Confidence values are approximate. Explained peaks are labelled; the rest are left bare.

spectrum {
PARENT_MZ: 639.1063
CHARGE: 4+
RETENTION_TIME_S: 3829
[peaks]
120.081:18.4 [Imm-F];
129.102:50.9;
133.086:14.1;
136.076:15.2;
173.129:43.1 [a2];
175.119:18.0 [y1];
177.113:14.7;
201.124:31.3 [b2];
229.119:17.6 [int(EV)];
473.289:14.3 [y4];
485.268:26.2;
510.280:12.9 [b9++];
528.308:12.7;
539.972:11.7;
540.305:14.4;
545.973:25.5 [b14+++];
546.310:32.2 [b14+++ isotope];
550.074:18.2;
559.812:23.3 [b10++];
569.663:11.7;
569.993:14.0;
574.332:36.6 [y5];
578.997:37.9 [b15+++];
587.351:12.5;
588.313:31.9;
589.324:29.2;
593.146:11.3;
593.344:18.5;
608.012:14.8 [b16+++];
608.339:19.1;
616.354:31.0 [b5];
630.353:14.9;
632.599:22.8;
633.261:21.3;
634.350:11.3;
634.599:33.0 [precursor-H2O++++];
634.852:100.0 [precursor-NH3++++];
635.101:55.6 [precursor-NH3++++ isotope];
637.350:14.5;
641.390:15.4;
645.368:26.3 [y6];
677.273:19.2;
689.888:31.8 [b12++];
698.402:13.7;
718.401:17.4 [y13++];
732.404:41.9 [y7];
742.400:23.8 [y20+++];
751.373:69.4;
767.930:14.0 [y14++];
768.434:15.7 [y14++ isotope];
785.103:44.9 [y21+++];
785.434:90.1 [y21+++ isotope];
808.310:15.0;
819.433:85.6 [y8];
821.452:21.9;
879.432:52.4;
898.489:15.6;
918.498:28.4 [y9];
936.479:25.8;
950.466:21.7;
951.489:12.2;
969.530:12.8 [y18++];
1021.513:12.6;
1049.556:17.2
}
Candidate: SLKMRGQAFVIFKEVSSATNALR 99%
Elemental formula: C113H189N33O32S
Source protein: U1 small nuclear ribonucleoprotein A (SNRPA, P09012)

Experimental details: Sample from Homo sapiens. Enzyme: trypsin. The peptide ions were fragmented by HCD.